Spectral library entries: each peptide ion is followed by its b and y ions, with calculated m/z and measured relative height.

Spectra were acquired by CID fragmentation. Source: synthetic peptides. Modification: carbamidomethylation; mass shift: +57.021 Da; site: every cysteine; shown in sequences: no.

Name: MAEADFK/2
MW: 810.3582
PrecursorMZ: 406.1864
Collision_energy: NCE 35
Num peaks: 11
147.113 1 y1
203.085 32 b2
294.181 77 y2
305.148 1 y5++
332.127 11 b3
340.666 1 y6++
480.245 17 y4
518.192 54 b5
609.288 100 y5
665.260 1 b6
680.325 72 y6

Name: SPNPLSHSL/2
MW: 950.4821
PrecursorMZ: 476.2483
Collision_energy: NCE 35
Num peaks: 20
185.092 23 b2
219.134 12 y2
278.658 1 y5++
299.135 5 b3
327.184 16 y6++
356.193 3 y3
367.185 22 b7++
384.206 71 y7++
396.188 4 b4
410.701 23 b8++
432.732 43 y8++
443.225 18 y4
509.272 8 b5
556.309 7 y5
596.304 2 b6
653.362 100 y6
733.363 8 b7
767.405 27 y7
820.395 2 b8
864.457 1 y8

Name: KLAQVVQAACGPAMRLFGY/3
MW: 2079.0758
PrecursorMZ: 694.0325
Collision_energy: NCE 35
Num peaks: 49
221.145 1 b4++
239.103 8 y2
242.186 1 b2
313.223 1 b3
320.213 1 b6++
328.182 1 y5++
384.242 2 b7++
386.171 6 y3
419.761 2 b8++
429.221 1 y7++
441.282 2 b4
455.279 5 b9++
477.747 12 y8++
499.255 4 y4
506.258 10 y9++
535.295 9 b10++
540.350 5 b5
563.805 11 b11++
586.273 10 y10++
612.332 7 b12++
621.792 6 y11++
639.419 9 b6
647.850 5 b13++
655.356 13 y5
657.310 11 y12++
713.371 8 b14++
721.339 5 y13++
767.477 4 b7
786.397 9 y6
791.421 19 b15++
820.408 3 y15++
838.515 5 b8
847.963 19 b16++
857.434 3 y7
884.437 3 y16++
909.552 10 b9
919.956 5 y17++
921.497 100 b17++
950.008 45 b18++
954.487 15 y8
976.498 4 y18++
1011.508 12 y9
1069.582 6 b10
1126.604 6 b11
1171.539 5 y10
1223.656 1 b12
1242.576 1 y11
1313.613 1 y12
1425.734 1 b14